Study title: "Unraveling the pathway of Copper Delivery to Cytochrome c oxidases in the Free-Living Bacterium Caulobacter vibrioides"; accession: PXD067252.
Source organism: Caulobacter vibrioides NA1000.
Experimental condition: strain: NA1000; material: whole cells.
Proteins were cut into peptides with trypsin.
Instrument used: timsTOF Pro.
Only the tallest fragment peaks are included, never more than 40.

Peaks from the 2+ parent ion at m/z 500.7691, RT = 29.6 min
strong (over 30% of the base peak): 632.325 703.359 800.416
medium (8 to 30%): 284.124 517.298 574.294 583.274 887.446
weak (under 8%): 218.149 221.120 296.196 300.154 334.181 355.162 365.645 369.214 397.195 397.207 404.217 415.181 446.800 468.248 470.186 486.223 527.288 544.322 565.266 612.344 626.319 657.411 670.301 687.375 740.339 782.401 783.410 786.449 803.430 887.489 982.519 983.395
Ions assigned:
218.149 y_2
404.217 y_4
517.298 y_5
632.325 y_6
703.359 y_7
800.416 y_8
887.446 y_9
369.214 b_4
782.401 y_8-H2O
284.124 internal-PAD
300.154 internal-ADL
397.207 internal-PADL
415.181 internal-DLAD
468.248 internal-PADLA
583.274 internal-PADLAD
Best match: LSPADLADAK, 99%
PTMs: none | Calculated mass: 999.5237 Da | Mass error: -0.0 ppm | Taxon: Caulobacter vibrioides | Neutral mass: 999.524 Da | Order not shown by the fragments: A7-D8, A9-K10